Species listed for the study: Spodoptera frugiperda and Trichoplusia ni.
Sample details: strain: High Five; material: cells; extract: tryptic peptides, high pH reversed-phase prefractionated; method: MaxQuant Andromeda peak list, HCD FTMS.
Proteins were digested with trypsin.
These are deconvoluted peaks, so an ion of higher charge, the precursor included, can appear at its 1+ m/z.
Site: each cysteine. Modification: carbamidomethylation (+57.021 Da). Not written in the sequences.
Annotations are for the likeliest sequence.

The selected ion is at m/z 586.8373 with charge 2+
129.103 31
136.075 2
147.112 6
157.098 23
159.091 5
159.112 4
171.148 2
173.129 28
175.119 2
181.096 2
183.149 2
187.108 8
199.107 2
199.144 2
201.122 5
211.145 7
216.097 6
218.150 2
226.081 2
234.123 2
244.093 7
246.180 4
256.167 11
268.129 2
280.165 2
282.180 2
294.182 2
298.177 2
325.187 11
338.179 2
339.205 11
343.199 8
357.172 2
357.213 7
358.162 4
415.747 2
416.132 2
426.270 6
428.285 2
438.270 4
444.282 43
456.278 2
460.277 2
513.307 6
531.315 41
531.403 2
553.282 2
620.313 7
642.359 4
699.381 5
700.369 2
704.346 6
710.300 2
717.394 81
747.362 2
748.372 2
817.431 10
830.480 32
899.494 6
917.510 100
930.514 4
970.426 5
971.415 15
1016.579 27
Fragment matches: {"y1 +K": 147.112, "y2 +V": 246.180, "y4 +PT": 444.282, "y5 +S": 531.315, "y6 +W": 717.394, "y7 +L": 830.480, "y7 2+": 415.747, "y8 +S": 917.510, "y9 +V": 1016.579, "b2 +GV": 157.098, "b3 +V": 256.167, "b4 +S": 343.199, "b5 +L": 456.278, "b6 +W": 642.359, "y4-H2O": 426.270, "y5-H2O": 513.307, "y6-H2O": 699.381, "y6-NH3": 700.369, "y8-H2O": 899.494, "b4-H2O": 325.187, "b5-H2O": 438.270, "a2": 129.103, "a5": 428.285, "int. VS-CO": 159.112, "int. VV-CO": 171.148, "int. SL-CO": 173.129, "int. PT-H2O": 181.096, "int. VS": 187.108, "int. PT": 199.107, "int. VV": 199.144, "int. SL": 201.122, "int. PTV-H2O": 280.165, "int. PTV": 298.177, "imm(W)": 159.091}
Peptide matches:
1) GVVSLWSPTVK (0.99)
Formula: C55H89N13O15; Calculated mass: 1171.6601 Da; Backbone bonds with an ion: 8 of 10; Species: Trichoplusia ni